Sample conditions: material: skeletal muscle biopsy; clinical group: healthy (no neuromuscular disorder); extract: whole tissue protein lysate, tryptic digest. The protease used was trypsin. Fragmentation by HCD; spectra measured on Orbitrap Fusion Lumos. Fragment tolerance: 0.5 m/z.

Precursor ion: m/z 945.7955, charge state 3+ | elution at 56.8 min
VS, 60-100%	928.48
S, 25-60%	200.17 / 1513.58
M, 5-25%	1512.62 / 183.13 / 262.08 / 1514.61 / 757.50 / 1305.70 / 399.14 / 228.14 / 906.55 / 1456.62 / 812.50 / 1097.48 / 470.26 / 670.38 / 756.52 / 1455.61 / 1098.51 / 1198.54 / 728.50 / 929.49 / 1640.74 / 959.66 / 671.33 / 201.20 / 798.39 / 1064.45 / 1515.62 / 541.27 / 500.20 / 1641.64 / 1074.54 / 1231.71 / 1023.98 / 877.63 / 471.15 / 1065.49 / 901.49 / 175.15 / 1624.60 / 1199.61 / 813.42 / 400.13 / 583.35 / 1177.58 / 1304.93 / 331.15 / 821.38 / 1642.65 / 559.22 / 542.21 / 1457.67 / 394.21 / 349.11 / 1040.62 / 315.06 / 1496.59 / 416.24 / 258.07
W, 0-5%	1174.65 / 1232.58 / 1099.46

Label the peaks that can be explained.
175.15: y1+, 262.08: y2+, 399.14: y3+, 470.26: y4+, 583.35: y5+, 670.38: y6+, 798.39: y7+, 1097.48: y10+, 1198.54: y11+, 1455.61: y13+, 728.50: y13++, 1512.62: y14+, 756.52: y14++, 1640.74: y15+, 877.63: y16++, 228.14: b2+, 559.22: b5-NH3+, 1064.45: b9-H2O+, 1177.58: b10-H2O+, 1305.70: b11-H2O+, 200.17: y3++ or a2+, 1065.49: b9-H2O+ isotope, 1098.51: y10+ isotope, 1199.61: y11+ isotope, 1641.64: y15+ isotope

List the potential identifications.
QVFNSLTEYIQGPC(cam)TGNQQSLAHSR
Confidence in the match: very likely, 90%
Also possible: -

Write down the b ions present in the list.
b2.

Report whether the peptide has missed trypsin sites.
Zero missed sites.

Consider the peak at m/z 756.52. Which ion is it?
The identity of the m/z 756.52 peak is y14++: the last 14 residues (GPCTGNQQSLAHSR), charge 2+.

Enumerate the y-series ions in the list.
y1, y2, y3, y4, y5, y6, y7, y10, y11, y13, y14, y15 and y16.